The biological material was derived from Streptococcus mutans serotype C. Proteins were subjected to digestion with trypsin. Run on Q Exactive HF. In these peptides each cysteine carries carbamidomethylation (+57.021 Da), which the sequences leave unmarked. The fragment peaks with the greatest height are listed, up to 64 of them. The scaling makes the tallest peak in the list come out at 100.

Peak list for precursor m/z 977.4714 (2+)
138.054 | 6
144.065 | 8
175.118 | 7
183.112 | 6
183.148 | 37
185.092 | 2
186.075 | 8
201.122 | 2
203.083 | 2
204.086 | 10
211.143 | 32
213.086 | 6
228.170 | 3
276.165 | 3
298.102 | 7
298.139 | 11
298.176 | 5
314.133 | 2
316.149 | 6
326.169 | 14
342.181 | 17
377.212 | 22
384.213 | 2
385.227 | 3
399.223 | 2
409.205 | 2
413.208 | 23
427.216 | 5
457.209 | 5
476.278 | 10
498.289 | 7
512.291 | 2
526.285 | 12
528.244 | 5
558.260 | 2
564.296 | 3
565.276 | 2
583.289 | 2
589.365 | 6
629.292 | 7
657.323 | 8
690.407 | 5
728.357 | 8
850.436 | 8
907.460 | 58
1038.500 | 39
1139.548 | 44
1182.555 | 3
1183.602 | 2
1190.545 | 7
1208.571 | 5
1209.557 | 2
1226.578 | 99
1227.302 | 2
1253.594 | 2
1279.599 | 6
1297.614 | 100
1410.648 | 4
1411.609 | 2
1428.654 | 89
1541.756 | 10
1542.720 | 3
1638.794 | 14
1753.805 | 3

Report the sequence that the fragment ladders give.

The neutral mass calculated from the precursor m/z 977.4714 and charge 2+ is 1952.928 Da.

y series from the C-terminal end, starting value H2O + H+ (19.018):
y1 175.118: +156.100 = R
y2 276.165: +101.047 = T
y3 377.212: +101.047 = T
y4 476.278: +99.066 = V
y5 589.365: +113.087 = L/I
y6 690.407: +101.042 = T
y7 850.436: +160.029 = C(+57.02)
y8 907.460: +57.024 = G
y9 1038.500: +131.040 = M
y10 1139.548: +101.048 = T
y11 1226.578: +87.030 = S
y12 1297.614: +71.036 = A
y13 1428.654: +131.040 = M
y15 1638.794: +210.140 = a gap that may be L/I + P (this step gives no order)
y16 1753.805: +115.011 = D
MH+ minus the last y ion: 200.13 = a gap that may be L/I + S, or T + V (this step gives no order)

Stepping through the b ions from the N-terminus, beginning from a proton (1.007):
b2 201.122: +200.115 = a gap that may be L/I + S, or T + V (this step gives no order)
b3 316.149: +115.027 = D
b5 526.285: +210.136 = a gap that may be L/I + P (this step gives no order)
b6 657.323: +131.038 = M
b7 728.357: +71.034 = A

Together the steps give (200.115 Da)D(210.136 Da)MASTMGCTLVTTR, with each open stretch written as its mass. L stands for leucine or isoleucine, which have the same mass.

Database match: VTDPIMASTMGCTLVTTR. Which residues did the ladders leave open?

The gap of 200.115 is VT, calculated 200.116.
The gap of 210.136 is PI, calculated 210.137.
The peptide's calculated mass is 1952.937 Da.

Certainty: 99%
Labelled peaks:
mz,ion
175.12,y1
276.17,y2
377.21,y3
476.28,y4
589.37,y5
690.41,y6
850.44,y7
907.46,y8
1038.50,y9
1139.55,y10
1226.58,y11
1297.61,y12
1428.65,y13
1638.79,y15
1753.81,y16
201.12,b2
316.15,b3
526.29,b5
657.32,b6
728.36,b7
1208.57,y11-H2O
1209.56,y11-NH3
1279.60,y12-H2O
1410.65,y13-H2O
183.11,b2-H2O
298.14,b3-H2O
498.29,a5
183.15,int. PI-CO
185.09,int. DP-CO
203.08,int. MA
211.14,int. PI
213.09,int. DP
314.13,int. TDP
326.17,int. DPI
342.18,int. PIM
427.22,int. TDPI
457.21,int. DPIM